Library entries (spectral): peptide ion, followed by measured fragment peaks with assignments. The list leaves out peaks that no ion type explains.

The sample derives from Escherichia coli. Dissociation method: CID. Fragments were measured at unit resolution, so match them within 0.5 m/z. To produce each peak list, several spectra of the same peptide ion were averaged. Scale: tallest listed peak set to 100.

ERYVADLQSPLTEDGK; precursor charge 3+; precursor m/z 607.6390
380.4 37 [y_7^2],
424.1 43 [y_8^2],
488.2 35 [b_8^2 or y_9^2],
522.9 34 [b_9-H2O^2],
531.9 62 [b_9^2],
548.2 13 [b_4],
549.3 27 [y_5],
580.5 21 [b_10^2],
734.4 50 [b_6],
735.4 23 [b_6+i],
759.5 100 [y_7],
760.5 39 [y_7+i],
809.8 12 [b_14^2],
846.5 65 [y_8 or y_15^2],
975.6 22 [b_8]
Confidence in the match: secure

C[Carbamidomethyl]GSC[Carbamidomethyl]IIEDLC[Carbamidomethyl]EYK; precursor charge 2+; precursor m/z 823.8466
310.2 7 [y_2],
439.2 7 [y_3],
599.2 44 [y_4],
600.2 10 [y_4+i],
712.4 24 [y_5],
956.3 72 [y_7],
957.4 32 [y_7+i],
1031.5 7 [b_9-NH3],
1069.4 100 [y_8],
1070.5 40 [y_8+i],
1182.5 20 [y_9],
1183.6 8 [y_9+i],
1342.5 6 [y_10]
Confidence in the match: secure

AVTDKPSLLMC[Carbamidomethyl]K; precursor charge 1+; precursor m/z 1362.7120
794.3 4 [b_8-H2O],
812.3 15 [b_8],
830.2 19 [y_7-H2O],
848.2 87 [y_7],
849.2 8 [y_7+i],
907.3 7 [b_9-H2O],
925.3 23 [b_9],
958.3 16 [y_8-H2O],
959.4 5 [y_8-H2O+i],
976.3 100 [y_8],
977.3 12 [y_8+i],
1038.3 8 [b_10-H2O],
1056.3 31 [b_10],
1091.3 7 [y_9],
1188.3 9 [a_11],
1192.3 13 [y_10],
1198.3 6 [b_11-H2O],
1216.3 23 [b_11],
1344.3 75 [p-H2O]
Confidence in the match: secure